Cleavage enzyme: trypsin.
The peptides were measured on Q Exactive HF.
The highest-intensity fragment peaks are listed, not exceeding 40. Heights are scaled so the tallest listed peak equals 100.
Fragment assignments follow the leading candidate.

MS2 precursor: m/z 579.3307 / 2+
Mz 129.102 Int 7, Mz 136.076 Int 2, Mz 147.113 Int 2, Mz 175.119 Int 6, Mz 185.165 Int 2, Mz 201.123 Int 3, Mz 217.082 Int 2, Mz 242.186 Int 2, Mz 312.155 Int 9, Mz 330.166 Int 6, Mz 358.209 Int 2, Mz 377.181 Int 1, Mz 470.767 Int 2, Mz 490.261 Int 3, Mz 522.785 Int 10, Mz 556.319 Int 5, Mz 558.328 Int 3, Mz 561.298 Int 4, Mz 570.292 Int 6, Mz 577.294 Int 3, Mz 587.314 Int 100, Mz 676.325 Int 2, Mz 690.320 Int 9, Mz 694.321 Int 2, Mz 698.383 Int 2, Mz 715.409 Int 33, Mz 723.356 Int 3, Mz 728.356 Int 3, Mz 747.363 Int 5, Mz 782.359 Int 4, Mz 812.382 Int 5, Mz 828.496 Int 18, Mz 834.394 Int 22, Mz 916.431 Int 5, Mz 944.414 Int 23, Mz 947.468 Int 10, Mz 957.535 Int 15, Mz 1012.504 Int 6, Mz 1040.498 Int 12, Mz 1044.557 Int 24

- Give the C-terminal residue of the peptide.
  Arginine [R].

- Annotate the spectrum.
  175.119 (y1 +R), 377.181 (y3 +SD), 490.261 (y4 +L), 587.314 (y5 +P), 715.409 (y6 +K), 358.209 (y6(2+)), 828.496 (y7 +L), 957.535 (y8 +E), 522.785 (y9(2+) +S), 201.123 (b2 +IS), 330.166 (b3 +E), 570.292 (y5-NH3), 698.383 (y6-NH3), 312.155 (b3-H2O), 217.082 (SE internal), 242.186 (LK internal)

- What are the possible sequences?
  ISELKPLSDR
Probability correct: 99%

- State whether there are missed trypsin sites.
  No.

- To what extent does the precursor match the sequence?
  theoretical_mz=579.3299; error=+1.4 ppm.

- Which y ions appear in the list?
  y1, y3, y4, y5, y6, y7, y8 and y9.